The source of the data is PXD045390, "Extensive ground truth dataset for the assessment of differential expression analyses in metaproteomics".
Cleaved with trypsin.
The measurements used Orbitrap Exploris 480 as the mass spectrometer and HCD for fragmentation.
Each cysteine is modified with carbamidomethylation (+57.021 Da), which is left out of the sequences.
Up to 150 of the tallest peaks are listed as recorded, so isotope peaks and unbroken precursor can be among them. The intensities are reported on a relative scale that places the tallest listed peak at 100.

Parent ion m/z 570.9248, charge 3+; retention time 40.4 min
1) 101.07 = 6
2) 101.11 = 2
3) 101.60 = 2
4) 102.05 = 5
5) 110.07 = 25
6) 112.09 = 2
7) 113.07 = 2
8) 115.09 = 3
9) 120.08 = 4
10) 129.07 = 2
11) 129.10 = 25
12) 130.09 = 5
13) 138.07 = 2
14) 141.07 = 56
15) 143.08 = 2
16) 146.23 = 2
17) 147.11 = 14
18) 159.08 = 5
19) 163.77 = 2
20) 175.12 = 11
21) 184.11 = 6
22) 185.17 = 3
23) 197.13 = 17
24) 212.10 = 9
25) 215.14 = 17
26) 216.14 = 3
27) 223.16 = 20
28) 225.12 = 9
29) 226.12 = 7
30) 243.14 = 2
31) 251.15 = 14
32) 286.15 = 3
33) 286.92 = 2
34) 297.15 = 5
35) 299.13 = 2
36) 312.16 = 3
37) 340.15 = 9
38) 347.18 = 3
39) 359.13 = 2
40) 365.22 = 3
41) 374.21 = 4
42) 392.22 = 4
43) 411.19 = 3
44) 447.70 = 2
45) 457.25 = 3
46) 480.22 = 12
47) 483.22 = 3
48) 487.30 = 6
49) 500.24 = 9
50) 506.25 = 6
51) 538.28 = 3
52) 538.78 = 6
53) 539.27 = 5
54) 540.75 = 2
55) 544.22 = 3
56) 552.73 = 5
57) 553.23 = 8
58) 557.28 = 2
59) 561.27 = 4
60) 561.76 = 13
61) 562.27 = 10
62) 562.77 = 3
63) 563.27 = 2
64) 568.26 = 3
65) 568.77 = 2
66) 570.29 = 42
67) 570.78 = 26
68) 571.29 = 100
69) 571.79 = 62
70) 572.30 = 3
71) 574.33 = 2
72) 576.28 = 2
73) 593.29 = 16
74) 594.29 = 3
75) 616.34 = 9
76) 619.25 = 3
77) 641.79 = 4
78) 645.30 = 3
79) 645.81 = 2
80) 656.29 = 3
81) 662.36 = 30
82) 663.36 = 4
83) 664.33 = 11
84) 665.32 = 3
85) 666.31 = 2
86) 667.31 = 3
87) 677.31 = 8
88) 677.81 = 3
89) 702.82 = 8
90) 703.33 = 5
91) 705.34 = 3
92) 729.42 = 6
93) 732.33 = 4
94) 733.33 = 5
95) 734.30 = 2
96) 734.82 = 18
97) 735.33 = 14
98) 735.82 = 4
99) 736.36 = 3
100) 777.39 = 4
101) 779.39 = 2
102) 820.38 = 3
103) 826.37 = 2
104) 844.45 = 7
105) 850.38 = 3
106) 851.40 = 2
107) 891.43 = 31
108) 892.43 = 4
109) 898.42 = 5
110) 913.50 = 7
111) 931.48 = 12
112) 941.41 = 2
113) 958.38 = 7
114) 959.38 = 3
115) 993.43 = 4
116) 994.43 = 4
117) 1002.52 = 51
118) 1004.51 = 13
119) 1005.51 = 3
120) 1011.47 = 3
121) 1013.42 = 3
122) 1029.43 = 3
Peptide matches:
#1 ELDAM[+15.9949]REDAASNSGTK: 99%
Modified residues: oxidation on M5
Theoretical neutral mass: 1709.7526 Da
Precursor error: -0.0 ppm
Explained intensity: 20%
Observed mass: 1709.753 Da
Residues the ladder does not order: E1-L2, D8-A9, S13-T15
Peak annotations: {"101.11": "Imm-K", "102.05": "a1", "112.09": "Imm-R-NH3", "129.10": "y1-H2O", "130.09": "y1-NH3", "147.11": "y1", "215.14": "a2", "216.14": "a2 M+1", "225.12": "b2-H2O", "243.14": "b2", "340.15": "b3-H2O", "392.22": "y4", "411.19": "b4-H2O", "506.25": "y5", "568.26": "y11++", "568.77": "y11++ M+1", "593.29": "y6", "594.29": "y6 M+1", "641.79": "y12++", "664.33": "y7", "677.31": "y13++", "677.81": "y13++ M+1", "702.82": "y14-CH4SO++", "732.33": "b6", "734.82": "y14++", "850.38": "y9", "958.38": "b8-H2O", "959.38": "b8-H2O M+1", "1029.43": "b9-H2O"}
Likely interfering peptide: HINDPYVQR/2 at m/z 571.29, with y1 175.12, b2 251.15, b4 480.22, y5 662.36, y6 777.39, y7 891.43, y8 1004.51